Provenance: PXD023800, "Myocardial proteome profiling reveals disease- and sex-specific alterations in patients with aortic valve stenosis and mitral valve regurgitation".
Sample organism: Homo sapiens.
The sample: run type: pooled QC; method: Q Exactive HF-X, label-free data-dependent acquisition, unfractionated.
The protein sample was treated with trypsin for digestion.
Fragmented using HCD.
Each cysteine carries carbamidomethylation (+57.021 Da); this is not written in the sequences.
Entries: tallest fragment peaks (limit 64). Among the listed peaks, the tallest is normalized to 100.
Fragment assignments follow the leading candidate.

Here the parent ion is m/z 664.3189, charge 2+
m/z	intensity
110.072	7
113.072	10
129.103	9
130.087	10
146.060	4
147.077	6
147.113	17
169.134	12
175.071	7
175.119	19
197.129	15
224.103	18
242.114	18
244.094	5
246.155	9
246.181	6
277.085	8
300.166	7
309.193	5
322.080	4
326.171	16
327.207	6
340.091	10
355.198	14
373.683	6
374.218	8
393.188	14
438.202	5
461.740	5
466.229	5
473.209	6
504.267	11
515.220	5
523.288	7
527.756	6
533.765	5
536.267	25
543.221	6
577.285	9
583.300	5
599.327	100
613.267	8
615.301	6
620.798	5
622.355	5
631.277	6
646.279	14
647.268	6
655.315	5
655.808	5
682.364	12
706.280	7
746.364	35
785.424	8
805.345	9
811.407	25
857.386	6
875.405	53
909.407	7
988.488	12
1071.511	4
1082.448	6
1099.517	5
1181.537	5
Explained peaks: y1 147.113, y2 246.181, y4 523.288, y5 622.355, y6 785.424, y7++ 461.740, y9++ 533.765, y10++ 577.285, y11++ 620.798, b2 175.071, b6 543.221, b7 706.280, b8 805.345, b10 1082.448, b11 1181.537, y1-H2O 129.103, y1-NH3 130.087, b3-H2O 244.094, a2 147.077, a6 515.220, precursor-H2O++ 655.315, precursor-NH3++ 655.808, imm(H) 110.072
Proposed peptide: SSSSGHYVSW(kyn)VK - 0.90
Formula: C58H86N16O20
Error: +2.1 ppm
Matched intensity: 22%
Protein match: Ubiquitin carboxyl-terminal hydrolase 14 (USP14, P54578)
Location: 430-441
Taxon: Homo sapiens
Neutral mass: 1326.623 Da